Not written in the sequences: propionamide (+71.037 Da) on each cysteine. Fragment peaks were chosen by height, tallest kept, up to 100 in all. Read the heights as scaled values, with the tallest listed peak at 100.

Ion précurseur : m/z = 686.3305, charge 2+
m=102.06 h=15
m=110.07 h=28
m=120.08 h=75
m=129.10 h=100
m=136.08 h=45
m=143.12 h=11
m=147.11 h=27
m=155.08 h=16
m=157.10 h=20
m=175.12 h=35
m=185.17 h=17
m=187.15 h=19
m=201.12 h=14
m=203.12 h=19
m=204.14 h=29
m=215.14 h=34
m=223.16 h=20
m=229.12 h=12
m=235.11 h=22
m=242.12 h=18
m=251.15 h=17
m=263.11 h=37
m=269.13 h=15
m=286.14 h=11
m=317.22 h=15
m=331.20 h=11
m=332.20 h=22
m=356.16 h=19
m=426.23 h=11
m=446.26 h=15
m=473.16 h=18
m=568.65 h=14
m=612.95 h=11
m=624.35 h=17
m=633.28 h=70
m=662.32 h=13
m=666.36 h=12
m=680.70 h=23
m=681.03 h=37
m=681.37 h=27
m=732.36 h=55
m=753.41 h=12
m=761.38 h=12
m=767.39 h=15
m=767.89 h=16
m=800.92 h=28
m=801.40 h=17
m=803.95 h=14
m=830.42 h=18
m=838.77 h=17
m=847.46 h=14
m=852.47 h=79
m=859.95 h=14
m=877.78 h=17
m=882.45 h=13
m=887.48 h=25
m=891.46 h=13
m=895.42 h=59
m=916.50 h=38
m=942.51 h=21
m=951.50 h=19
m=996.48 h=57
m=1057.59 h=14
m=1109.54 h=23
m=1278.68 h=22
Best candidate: FDLTYVGEDGQK (high, 99%)
Mods: none; Calculated mass: 1370.6354 Da; Observed mass: 1370.646 Da
Matched peaks:
y1+	147.11
y3+	332.20
y6+	633.28
y7+	732.36
y8+	895.42
y9+	996.48
y10+	1109.54
b2+	263.11
y1-H2O+	129.10
a2+	235.11
imm(E)	102.06
imm(F)	120.08
imm(Y)	136.08

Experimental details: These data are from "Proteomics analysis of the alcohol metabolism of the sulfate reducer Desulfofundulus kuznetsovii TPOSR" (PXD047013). Organism of origin: Desulfofundulus sp. TPOSR. The proteins had been digested by trypsin. Fragmentation was carried out by HCD, with Orbitrap Exploris 480 as the instrument.